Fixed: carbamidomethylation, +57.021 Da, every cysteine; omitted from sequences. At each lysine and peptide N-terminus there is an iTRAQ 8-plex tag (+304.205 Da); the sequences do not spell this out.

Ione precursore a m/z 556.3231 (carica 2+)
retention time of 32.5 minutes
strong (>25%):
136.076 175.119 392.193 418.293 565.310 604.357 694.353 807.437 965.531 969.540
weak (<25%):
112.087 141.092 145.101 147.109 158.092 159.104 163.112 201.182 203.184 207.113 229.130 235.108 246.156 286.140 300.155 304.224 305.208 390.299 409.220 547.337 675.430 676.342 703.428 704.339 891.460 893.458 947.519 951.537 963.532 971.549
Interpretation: IEGVYAR
Estimated probability: 0.99
Runners-up: none
Bond coverage: 6 of 6 | Residues whose order the peaks leave open: none
Explained peaks: 565.310 = y5 | 175.119 = y1 | 136.076 = Y immonium | 694.353 = y6 | 604.357 = b3 | 392.193 = y3-NH3 | 418.293 = b1 | 703.428 = b4 | 158.092 = y1-NH3 | 409.220 = y3 | 229.130 = y2-NH3 | 676.342 = y6-H2O | 235.108 = internal YA | 547.337 = b2 | 675.430 = a4 | 246.156 = y2 | 112.087 = R-NH3 immonium | 207.113 = internal YA-CO | 286.140 = internal EGV | 390.299 = a1

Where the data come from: Sample source (organism): Capra hircus. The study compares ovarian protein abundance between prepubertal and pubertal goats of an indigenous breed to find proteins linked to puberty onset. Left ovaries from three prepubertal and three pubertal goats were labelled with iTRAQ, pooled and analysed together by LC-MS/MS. Sample details: strain: Anhui white goat; material: ovary; itraq mix: prepubertal and pubertal ovaries. The enzyme used for digestion was trypsin. Acquisition instrument: Q Exactive HF.